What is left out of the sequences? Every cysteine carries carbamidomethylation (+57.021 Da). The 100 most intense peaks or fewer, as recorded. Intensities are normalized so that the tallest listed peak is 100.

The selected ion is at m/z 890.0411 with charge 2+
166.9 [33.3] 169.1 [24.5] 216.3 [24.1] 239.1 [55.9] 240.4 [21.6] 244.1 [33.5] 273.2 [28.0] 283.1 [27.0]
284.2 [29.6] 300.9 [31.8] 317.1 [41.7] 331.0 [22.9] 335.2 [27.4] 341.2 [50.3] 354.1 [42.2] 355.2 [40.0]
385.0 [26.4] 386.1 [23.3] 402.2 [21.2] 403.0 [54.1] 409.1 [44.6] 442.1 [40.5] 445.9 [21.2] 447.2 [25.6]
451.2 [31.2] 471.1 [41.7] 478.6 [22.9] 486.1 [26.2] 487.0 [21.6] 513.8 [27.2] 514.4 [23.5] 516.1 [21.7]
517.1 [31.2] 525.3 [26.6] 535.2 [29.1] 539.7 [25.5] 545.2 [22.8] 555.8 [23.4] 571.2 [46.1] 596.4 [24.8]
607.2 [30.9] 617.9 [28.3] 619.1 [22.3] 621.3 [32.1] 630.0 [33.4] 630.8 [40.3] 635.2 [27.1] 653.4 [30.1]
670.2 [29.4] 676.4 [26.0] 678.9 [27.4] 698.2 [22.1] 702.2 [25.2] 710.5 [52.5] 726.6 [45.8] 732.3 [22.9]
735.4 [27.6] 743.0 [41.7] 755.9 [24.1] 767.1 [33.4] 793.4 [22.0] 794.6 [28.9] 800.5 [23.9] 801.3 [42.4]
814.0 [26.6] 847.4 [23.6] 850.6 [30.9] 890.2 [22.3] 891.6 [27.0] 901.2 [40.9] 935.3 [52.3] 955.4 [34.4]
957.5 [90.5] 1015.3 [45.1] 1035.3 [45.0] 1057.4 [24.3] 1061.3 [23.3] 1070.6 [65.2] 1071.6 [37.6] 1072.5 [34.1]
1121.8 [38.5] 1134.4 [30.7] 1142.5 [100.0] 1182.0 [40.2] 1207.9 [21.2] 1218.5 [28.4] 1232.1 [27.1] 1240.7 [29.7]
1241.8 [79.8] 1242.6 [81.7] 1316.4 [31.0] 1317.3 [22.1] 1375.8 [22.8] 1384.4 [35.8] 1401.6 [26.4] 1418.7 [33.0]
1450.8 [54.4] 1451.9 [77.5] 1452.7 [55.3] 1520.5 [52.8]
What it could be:
  GVTAPLVALSLVAAVLER (very likely)
Modifications: none | Calculated mass: 1778.0666 Da | Cleavages seen: 5 of 17 | Protein: Ribosomal RNA small subunit methyltransferase E (Tery_3545, Q10YP2) | Residues: 233-250 | Residues the ladder does not order: G1-A4, P5-L6, V7-A8, S10-A14, V15-R18
Identified fragments:
- y(4), 516.1
- y(9), 957.5
- y(10), 1070.6
- y(10) M+1, 1071.6
- y(12), 1240.7
- y(14), 1450.8

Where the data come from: The specimen is from Trichodesmium erythraeum IMS101. Cleaved with trypsin. Note that the instrument was Orbitrap Fusion. Fragment tolerance: 0.5 m/z.